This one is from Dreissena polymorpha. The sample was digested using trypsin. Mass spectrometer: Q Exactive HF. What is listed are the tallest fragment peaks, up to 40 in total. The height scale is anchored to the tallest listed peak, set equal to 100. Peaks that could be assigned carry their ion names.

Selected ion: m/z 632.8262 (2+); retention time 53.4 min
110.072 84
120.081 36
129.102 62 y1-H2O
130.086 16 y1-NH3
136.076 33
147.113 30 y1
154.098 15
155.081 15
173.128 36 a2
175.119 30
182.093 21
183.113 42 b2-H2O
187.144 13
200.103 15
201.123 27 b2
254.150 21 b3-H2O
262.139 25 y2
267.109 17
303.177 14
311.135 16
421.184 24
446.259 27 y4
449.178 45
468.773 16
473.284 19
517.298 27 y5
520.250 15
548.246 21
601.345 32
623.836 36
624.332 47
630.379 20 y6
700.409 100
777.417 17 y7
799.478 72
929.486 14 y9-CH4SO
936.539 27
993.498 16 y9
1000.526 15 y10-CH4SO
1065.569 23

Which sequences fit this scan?
* LSASEM(+15.99)IAALN(+0.98)K - very strong

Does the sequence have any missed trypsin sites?
No missed sites.

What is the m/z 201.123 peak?
m/z: 201.123 | Ion: b2 | Description: the first 2 residues (LS), charge 1+